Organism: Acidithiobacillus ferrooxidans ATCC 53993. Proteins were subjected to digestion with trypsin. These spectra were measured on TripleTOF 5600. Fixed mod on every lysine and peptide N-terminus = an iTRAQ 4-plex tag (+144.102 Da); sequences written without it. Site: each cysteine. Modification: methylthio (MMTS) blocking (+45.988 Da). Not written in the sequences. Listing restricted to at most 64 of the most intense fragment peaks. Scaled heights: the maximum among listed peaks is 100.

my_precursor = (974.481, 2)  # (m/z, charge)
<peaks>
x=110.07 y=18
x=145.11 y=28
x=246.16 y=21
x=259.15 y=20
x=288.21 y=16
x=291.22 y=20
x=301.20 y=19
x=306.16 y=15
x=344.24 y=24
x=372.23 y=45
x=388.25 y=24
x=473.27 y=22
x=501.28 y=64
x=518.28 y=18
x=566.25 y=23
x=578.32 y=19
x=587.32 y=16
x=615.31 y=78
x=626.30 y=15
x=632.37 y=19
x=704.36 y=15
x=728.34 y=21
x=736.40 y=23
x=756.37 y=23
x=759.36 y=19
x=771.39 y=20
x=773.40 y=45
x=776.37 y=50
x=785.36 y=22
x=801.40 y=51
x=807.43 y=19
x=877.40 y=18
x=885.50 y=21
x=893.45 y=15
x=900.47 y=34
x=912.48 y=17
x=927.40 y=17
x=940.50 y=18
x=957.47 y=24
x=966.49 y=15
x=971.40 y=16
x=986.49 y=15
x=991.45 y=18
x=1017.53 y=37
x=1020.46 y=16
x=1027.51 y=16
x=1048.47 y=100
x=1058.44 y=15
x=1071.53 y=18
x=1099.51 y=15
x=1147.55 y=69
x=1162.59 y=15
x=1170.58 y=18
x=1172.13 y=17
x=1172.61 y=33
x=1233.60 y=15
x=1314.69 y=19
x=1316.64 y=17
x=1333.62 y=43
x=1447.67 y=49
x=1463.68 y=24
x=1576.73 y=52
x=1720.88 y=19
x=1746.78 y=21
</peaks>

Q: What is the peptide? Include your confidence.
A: GGLENWVGNTPLCELR (99%)

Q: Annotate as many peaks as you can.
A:
mz,ion
288.21,y2
566.25,y4
776.37,y6
991.45,y8
1048.47,y9
1147.55,y10
1333.62,y11
1447.67,y12
1576.73,y13
1746.78,y15
259.15,b2
372.23,b3
501.28,b4
615.31,b5
801.40,b6
900.47,b7
957.47,b8
1071.53,b9
759.36,y6-NH3
344.24,a3
773.40,a6

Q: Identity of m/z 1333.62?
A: m/z 1333.62 is y11: the last 11 residues (WVGNTPLCELR), charge 1+.

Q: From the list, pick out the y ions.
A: y2, y4, y6, y8, y9, y10, y11, y12, y13 and y15.